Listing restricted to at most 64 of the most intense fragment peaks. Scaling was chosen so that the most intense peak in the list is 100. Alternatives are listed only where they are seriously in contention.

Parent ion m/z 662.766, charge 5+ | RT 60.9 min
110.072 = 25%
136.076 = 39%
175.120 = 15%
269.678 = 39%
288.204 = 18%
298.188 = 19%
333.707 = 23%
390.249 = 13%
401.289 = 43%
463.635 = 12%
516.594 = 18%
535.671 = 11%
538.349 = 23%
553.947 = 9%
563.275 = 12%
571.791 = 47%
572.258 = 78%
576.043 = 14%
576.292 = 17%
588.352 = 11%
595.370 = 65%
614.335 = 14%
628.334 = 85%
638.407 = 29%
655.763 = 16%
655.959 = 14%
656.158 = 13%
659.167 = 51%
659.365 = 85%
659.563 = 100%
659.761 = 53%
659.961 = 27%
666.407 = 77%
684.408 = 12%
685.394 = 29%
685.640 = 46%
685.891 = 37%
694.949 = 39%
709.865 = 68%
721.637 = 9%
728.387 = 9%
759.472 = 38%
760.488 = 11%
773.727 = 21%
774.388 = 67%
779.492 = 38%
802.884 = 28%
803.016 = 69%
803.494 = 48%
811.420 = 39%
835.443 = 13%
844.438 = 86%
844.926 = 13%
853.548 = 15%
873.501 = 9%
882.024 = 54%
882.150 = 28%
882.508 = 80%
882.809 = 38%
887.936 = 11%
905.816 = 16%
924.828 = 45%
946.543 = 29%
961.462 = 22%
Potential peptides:
1) HYRDARITEIYEGTSEIQRLVIAGHLLR | 99%
Modifications: none; Calculated mass: 3308.7742 Da; Explained intensity: 73%; Protein: Short-chain specific acyl-CoA dehydrogenase, mitochondrial (ACADS, P16219); Location: 381-408; Species: Homo sapiens
What each peak is: imm H 110.072; imm Y 136.076; y1+ 175.120; y4++ 269.678; y2+ 288.204; y5++ 298.188; y6++ 333.707; y7++ 390.249; y3+ 401.289; y12+++ 463.635; b12+++ 516.594; y4+ 538.349; b9-NH3++ 563.275; b9++ 571.791; b4+ 572.258; y16+++ 588.352; y5+ 595.370; b10++ 628.334; y11++ 638.407; parent-H2O^5 659.167; parent-NH3^5 659.365; parent-NH3^5 isotope 659.563; parent-NH3^5 2nd isotope 659.761; parent-NH3^5 3rd isotope 659.961; y6+ 666.407; y12++ 694.949; b11++ 709.865; y13++ 759.472; b19+++ 773.727; b12++ 774.388; y7+ 779.492; b20+++ 811.420; b21+++ 844.438; y16-NH3++ 873.501; y16++ 882.024; b15-H2O++ 887.936; b23+++ 905.816; b24+++ 924.828; y17++ 946.543; b16++ 961.462

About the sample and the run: Source species: Homo sapiens. The proteins had been digested by trypsin. The fragmentation method was HCD.